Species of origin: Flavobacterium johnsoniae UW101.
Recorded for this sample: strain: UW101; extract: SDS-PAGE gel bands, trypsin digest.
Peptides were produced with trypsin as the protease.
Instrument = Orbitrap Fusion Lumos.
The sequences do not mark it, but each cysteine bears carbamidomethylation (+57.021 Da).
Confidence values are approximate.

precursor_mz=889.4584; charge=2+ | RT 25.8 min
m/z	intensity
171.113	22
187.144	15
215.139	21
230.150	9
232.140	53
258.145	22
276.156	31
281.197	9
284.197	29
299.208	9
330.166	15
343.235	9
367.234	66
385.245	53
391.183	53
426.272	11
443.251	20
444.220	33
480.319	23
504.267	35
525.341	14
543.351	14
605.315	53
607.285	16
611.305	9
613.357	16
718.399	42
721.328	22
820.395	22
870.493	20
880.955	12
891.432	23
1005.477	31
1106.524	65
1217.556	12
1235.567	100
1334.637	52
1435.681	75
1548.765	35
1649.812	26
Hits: {"KTITVETNAVNYPDGR": "99%"}
PTMs: none
Error: +0.9 ppm
Bonds covered: 13 of 15
Species: Flavobacterium johnsoniae
Neutral mass: 1776.902 Da
Peak labels:
1235.567 → y11
1435.681 → y13
1106.524 → y10
232.140 → y2
1334.637 → y12
1548.765 → y14
444.220 → y4
1005.477 → y9
1649.812 → y15
891.432 → y8
721.328 → y6
820.395 → y7
171.113 → internal AV
215.139 → internal TI
443.251 → internal ITVE
607.285 → y5
187.144 → internal TI-28
330.166 → internal TVE
543.351 → b5
525.341 → b5-18
1217.556 → y11-18
426.272 → b4-18
343.235 → b3
230.150 → b2